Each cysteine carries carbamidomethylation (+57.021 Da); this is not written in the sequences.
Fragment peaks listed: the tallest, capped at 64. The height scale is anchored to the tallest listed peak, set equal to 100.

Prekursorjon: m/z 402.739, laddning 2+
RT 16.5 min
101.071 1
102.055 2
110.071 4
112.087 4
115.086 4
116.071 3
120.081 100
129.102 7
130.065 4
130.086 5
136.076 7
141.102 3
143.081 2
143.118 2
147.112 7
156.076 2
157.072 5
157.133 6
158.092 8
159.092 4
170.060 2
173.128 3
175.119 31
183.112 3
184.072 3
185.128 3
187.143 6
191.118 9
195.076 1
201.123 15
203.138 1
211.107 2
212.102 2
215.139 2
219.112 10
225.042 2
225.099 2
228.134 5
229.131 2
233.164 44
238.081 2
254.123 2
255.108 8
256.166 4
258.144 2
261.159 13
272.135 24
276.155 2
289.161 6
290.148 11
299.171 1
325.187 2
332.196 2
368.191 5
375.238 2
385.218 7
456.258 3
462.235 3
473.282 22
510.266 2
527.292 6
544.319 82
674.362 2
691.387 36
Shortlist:
* IFAAINR: very strong
Mods: none | Molecular formula: C37H61N11O9 | Theoretical neutral mass: 803.4654 Da | Intensity explained: 78% | Cleavages seen: 5 of 6 | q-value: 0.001 | Protein: NACHT, LRR and PYD domains-containing protein 3 (Nlrp3, Q8R4B8) | Residues the ladder does not order: A4-I5
Assignments: R-NH3 immonium at 112.087, internal-AA-CO at 115.086, F immonium at 120.081, internal-AA at 143.081, internal-AI-CO at 157.133, y(1)-NH3 at 158.092, y(1) at 175.119, internal-AI at 185.128, internal-FA-CO at 191.118, internal-FA at 219.112, internal-IN at 228.134, a(2) at 233.164, internal-AAI at 256.166, b(2) at 261.159, y(2)-NH3 at 272.135, y(2) at 289.161, internal-FAA at 290.148, internal-AIN at 299.171, b(3) at 332.196, b(4)-H2O at 385.218, y(4)-NH3 at 456.258, y(4) at 473.282, y(5)-NH3 at 527.292, y(5) at 544.319, y(6)-NH3 at 674.362, y(6) at 691.387

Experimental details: The biological source of the sample is Mus musculus. The digest was prepared with trypsin. Instrument: Q Exactive HF (fragmentation by HCD).